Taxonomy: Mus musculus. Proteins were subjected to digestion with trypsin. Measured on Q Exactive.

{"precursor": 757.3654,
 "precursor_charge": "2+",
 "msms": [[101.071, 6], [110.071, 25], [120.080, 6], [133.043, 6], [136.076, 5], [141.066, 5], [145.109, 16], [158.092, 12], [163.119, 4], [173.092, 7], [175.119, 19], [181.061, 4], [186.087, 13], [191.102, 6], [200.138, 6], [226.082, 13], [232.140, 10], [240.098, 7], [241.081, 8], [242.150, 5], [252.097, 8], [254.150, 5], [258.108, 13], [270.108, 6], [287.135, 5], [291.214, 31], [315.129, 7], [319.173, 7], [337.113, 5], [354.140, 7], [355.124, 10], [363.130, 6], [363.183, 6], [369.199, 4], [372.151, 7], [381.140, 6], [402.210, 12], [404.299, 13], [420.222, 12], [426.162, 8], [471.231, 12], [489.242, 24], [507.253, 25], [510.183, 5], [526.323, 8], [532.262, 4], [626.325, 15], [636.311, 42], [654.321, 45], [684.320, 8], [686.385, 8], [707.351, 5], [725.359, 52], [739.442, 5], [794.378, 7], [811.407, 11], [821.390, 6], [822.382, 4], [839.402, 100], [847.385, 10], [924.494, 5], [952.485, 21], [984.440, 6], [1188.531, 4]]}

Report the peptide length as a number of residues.
Number of residues: 13.

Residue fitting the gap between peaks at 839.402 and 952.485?
A difference of 113.083 is observed; it matches leucine or isoleucine (L/I), residue mass 113.084.

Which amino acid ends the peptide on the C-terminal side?
Threonine (T).

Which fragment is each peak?
y2 +AT (191.102) | b1 +[iTRAQ4plex]-S (232.140) | b2 +S (319.173) | b3 +T (420.222) | b4 +S (507.253) | b5 +F (654.321) | b6 +A (725.359) | b7 +N (839.402) | b8 +I (952.485) | y2-H2O (173.092) | y3-H2O (287.135) | b3-H2O (402.210) | b4-H2O (489.242) | b5-H2O (636.311) | b6-H2O (707.351) | b7-H2O (821.390) | b7-NH3 (822.382) | a5 (626.325) | a7 (811.407) | a8 (924.494) | internal AN-CO (158.092) | internal AN (186.087) | internal QE-H2O (240.098) | internal IQ (242.150) | internal QE (258.108) | internal ENA (315.129) | internal QEN-H2O (354.140) | internal QEN (372.151) | Q immonium (101.071) | F immonium (120.080) | tag ion (145.109)

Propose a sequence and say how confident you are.
[iTRAQ4plex]-SSTSFANIQENAT (prob. 99%)

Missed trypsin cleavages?
None present.

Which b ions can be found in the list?
b1, b2, b3, b4, b5, b6, b7 and b8.

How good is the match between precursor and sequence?
The calculated m/z equals 757.3662; accordingly, the error equals -1.0 ppm.

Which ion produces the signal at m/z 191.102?
The peak at m/z 191.102 is assigned to y2, which represents the last 2 residues (AT), charge 1+.